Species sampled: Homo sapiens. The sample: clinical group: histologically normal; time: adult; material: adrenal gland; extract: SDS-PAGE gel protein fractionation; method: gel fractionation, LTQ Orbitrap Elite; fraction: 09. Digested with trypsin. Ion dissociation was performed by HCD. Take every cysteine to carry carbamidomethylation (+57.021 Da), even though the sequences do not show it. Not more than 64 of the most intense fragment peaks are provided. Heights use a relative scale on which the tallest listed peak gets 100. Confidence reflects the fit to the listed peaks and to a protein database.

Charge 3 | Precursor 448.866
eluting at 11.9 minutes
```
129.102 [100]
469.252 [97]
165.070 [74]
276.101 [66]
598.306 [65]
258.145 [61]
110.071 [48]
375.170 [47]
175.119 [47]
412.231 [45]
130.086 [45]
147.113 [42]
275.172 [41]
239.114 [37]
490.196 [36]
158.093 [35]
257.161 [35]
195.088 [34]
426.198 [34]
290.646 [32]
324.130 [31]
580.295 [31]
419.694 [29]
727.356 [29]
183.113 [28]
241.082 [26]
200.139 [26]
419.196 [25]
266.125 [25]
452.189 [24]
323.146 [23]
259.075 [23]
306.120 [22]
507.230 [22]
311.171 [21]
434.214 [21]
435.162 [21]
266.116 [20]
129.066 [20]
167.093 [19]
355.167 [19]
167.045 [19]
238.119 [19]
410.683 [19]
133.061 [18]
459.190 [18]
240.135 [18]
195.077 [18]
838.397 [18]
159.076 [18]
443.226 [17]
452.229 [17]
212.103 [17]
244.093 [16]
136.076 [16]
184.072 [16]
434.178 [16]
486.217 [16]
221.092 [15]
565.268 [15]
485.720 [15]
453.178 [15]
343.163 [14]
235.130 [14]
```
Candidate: M(+15.99)QVDQEEGHQK
Confidence in the match: very strong
Mods: oxidation on M1 | Molecular formula: C53H85N17O22S | Calculated monoisotopic mass: 1343.5776 Da | Matched intensity: 58% | Backbone bonds with an ion: 7 of 10 | Source protein: Heat shock 70 kDa protein 4L (HSPA4L, O95757) | Position in protein: 529-539 | Species: Homo sapiens | Neutral mass: 1343.576 Da
Interpreted peaks: imm. H at 110.071, y1-H2O at 129.102, y1-NH3 at 130.086, y1 at 147.113, internal GH-CO at 167.093, internal GH at 195.088, b2-CH4SO at 212.103, y4++ at 235.130, internal DQ at 244.093, y2-H2O at 257.161, y2-NH3 at 258.145, b2-NH3 at 259.075, internal HQ at 266.125, y2 at 275.172, b2 at 276.101, y5-H2O++ at 290.646, internal EGH-H2O at 306.120, b3-CH4SO at 311.171, internal GHQ at 323.146, internal EGH at 324.130, internal QVD at 343.163, y6-H2O++ at 355.167, b3 at 375.170, y3 at 412.231, y7-H2O++ at 419.196, b4-CH4SO at 426.198, internal EGHQ at 452.189, y4-NH3 at 452.229, y4 at 469.252, y8++ at 485.720, y8++ isotope at 486.217, b4 at 490.196